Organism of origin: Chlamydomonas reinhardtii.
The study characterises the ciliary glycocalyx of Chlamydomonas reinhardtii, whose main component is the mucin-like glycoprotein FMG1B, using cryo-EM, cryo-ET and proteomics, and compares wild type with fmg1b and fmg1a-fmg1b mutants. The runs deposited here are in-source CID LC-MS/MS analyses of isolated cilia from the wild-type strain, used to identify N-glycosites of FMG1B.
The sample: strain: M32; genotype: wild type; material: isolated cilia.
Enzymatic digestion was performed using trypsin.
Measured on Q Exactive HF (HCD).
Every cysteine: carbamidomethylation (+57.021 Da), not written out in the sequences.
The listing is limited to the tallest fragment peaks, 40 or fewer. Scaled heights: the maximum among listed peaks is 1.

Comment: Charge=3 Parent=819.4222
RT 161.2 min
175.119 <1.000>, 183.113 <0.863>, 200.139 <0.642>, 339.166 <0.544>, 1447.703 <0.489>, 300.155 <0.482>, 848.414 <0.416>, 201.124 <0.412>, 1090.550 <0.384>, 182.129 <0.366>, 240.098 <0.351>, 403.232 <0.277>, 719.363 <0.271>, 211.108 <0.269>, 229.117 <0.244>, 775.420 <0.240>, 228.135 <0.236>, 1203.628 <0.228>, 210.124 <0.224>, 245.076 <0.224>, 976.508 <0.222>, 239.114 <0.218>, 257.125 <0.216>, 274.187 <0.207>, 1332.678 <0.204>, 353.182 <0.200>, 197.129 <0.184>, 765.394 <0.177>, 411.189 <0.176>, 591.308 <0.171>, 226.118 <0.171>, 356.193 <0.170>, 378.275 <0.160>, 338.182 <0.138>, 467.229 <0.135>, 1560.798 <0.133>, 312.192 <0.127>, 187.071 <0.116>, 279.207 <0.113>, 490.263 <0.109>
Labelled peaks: 175.119 [y1] | 183.113 [internal SL-H2O] | 187.071 [internal AD] | 200.139 [a2] | 201.124 [internal SL] | 210.124 [b2-H2O] | 211.108 [b2-NH3] | 228.135 [b2] | 229.117 [internal DL] | 245.076 [internal DE] | 257.125 [internal QQ] | 300.155 [internal LAD] | 338.182 [b3-H2O] | 339.166 [b3-NH3] | 356.193 [b3] | 403.232 [y3] | 467.229 [b4-NH3] | 490.263 [y4] | 591.308 [y5] | 719.363 [y6] | 765.394 [b7-H2O] | 848.414 [y7] | 976.508 [y8] | 1090.550 [y9] | 1203.628 [y10] | 1332.678 [y11] | 1447.703 [y12] | 1560.798 [y13]
Top hit: QVQQLADLIDEINKEQTSLDR (confident, 99%)
Modified residues: none
Molecular formula: C103H174N30O39
Theoretical neutral mass: 2455.2554 Da
Precursor error: -4.3 ppm
Intensity explained: 78%
Cleavages seen: 14 of 20
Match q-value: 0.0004
Residues whose order the peaks leave open: Q1-V2, Q4-L8, L19-D20